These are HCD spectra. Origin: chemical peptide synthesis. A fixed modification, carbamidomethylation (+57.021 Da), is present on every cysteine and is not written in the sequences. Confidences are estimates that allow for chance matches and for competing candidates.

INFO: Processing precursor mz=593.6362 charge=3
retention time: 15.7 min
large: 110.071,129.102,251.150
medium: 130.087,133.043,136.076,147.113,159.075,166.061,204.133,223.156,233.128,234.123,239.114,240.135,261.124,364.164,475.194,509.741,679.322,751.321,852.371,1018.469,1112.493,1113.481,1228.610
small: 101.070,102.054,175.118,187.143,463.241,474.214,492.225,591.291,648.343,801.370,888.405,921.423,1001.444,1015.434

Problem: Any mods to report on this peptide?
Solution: No modifications to list.

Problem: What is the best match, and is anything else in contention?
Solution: ITAQHPLPNQSECRK - 99%

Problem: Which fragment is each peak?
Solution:
imm(Q)	101.070
imm(E)	102.054
imm(H)	110.071
y_1-18	129.102
y_1-17	130.087
imm(C(cam))	133.043
y_1	147.113
a_2	187.143
y_3	463.241
y_8^2	509.741
b_6	648.343
y_5	679.322
y_7	921.423
y_8-17	1001.444
y_8	1018.469
y_10	1228.610
Probable co-eluting peptide: IHTGEKPYTCVQCGK/3 at m/z 593.28, with y_2 204.133, b_2 251.150, y_3 364.164, y_4 492.225, y_5 591.291, y_6 751.321, y_7 852.371, y_8 1015.434, y_9 1112.493